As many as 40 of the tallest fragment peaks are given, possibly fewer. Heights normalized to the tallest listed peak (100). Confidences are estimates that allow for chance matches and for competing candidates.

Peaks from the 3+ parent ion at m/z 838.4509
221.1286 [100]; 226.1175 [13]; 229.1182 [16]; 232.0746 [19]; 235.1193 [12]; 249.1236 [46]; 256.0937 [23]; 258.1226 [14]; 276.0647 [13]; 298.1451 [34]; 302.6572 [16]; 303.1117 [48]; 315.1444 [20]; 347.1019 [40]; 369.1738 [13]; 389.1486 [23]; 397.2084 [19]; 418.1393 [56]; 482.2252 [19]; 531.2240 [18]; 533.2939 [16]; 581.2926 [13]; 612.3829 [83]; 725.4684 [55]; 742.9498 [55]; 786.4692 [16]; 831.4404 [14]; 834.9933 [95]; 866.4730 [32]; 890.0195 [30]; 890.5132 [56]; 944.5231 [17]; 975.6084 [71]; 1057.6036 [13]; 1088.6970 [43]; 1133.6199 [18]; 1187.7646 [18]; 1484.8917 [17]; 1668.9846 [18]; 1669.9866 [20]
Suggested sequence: IDC[Carbamidomethyl]AAWQPSPAEVLHLLPLINR
Reliability: 99%
Elemental formula: C114H181N31O31S
Theoretical neutral mass: 2512.3260 Da
Mass error: +1.9 ppm
Bond coverage: 11 of 21
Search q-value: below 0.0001
From protein: Fascin 2 (EmuJ_000181100, A0A087W040)
Protein positions: 456-477
Stretches of unproven order: I1-D2, W6-Q7, P10-E12, H15-L16, P18-R22
Interpreted peaks: int(QP) 226.12, b2 229.12, int(C[Carbamidomethyl]A) 232.07, int(AW) 258.12, int(DC[Carbamidomethyl]) 276.06, int(C[Carbamidomethyl]AA) 303.11, int(WQ) 315.14, int(DC[Carbamidomethyl]A) 347.10, b3 389.15, int(PAEV) 397.21, int(DC[Carbamidomethyl]AA) 418.14, int(PSPAE) 482.23, b5 531.22, int(PSPAEV) 581.29, y5 612.38, y6 725.47, y13(2+) 742.95, y14(2+) 786.47, y15(2+) 834.99, y16-18(2+) 890.02, y16-17(2+) 890.51, y8 975.61, y9 1088.70, y10 1187.76, y13 1484.89, y15 1668.98, y15+i 1669.99

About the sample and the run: The sample was sourced from Echinococcus multilocularis. The study characterises the proteome of in vitro grown Echinococcus multilocularis metacestodes, comparing vesicle tissue, vesicle fluid and conditioned culture medium, plus vesicle fluid from infected mice, and uses targeted proteomics to follow uptake of HA-tagged antigen B subunits. The sample: material: metacestode vesicle tissue; method: nanoLC C18, Q Exactive, data-dependent label-free. enzyme=trypsin. Spectra were acquired by HCD fragmentation.